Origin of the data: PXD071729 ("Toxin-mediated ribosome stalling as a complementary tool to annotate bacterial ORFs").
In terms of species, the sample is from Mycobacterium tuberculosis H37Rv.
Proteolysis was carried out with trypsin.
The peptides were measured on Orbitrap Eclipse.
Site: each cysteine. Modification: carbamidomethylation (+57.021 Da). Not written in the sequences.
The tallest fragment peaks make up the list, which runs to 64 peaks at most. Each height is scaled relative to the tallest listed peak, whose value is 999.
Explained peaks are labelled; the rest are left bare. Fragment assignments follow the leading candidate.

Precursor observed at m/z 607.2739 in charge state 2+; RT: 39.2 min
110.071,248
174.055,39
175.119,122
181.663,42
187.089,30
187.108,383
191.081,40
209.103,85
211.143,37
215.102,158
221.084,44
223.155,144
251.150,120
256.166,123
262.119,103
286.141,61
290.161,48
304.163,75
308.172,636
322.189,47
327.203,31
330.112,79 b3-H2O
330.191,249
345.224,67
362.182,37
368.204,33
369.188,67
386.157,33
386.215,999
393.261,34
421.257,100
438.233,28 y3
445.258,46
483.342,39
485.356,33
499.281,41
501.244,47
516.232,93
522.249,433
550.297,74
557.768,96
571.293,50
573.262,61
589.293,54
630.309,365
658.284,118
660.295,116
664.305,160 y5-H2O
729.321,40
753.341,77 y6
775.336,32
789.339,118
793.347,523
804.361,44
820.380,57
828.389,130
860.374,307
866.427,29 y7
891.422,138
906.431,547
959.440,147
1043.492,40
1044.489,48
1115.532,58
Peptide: EAM[Oxidation]IAEDYQK
Match confidence: 90%
PTMs: oxidation on M3
Formula: C51H80N12O20S
Theoretical neutral mass: 1212.5333 Da
Mass error: -0.0 ppm
Explained intensity: 4%
Bond coverage: 3 of 9
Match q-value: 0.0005
Source protein: Methionine synthase (metH, O33259)
Residues: 360-369
Organism: Mycobacterium tuberculosis
Measured neutral mass: 1212.533 Da
Residues whose order the peaks leave open: E1-M3, A5-D7, Y8-K10
Likely interfering peptide: VAHIEYDPNR (2+), giving y1 175.12, b3 308.17, y3 386.22, b4 421.26, y4 501.24, b5 550.30, y6 793.35, b7 828.39, y7 906.43, y8 1043.49